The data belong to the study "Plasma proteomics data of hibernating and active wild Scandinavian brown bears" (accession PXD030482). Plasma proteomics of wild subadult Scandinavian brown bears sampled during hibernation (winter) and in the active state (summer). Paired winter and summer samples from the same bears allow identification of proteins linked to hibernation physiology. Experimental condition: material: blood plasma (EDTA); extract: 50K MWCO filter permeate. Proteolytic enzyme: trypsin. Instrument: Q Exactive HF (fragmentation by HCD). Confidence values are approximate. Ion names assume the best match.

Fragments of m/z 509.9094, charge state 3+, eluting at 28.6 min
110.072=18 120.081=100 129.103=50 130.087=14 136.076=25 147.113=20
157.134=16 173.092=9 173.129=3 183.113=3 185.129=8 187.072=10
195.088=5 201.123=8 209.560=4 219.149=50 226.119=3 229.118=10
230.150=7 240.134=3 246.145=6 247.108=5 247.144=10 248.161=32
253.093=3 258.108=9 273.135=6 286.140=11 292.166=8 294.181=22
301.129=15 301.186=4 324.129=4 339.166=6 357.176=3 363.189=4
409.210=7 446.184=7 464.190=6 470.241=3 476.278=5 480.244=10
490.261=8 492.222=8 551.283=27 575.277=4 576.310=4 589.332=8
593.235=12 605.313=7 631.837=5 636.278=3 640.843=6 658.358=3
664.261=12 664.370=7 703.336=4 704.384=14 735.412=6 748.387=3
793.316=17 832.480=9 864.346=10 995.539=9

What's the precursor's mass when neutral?
From (m/z − 1.00728) × 3 we get 1526.706 Da.

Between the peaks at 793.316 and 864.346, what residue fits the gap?
The distance between the peaks is 71.030, which fits the residue mass of alanine (A), 71.037.

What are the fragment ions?
110.07 imm(H); 120.08 imm(F); 129.10 y1-18; 130.09 y1-17; 136.08 imm(Y); 147.11 y1; 157.13 internal-AL-28; 185.13 internal-AL; 187.07 internal-AD; 258.11 internal-AAD; 273.14 a2; 294.18 y2; 301.13 b2; 409.21 y3; 446.18 b3-18; 464.19 b3; 480.24 y4; 551.28 y5; 593.24 b4; 664.37 y6; 735.41 y7; 793.32 b6; 864.35 b7

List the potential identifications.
{"HYYEAEALAADFK": "confident"}
Probable second peptide in the scan: FVEGVYKVELDTK (3+), giving 247.14 b2; 248.16 y2; 363.19 y3; 605.31 y5; 704.38 y6; 832.48 y7; 995.54 y8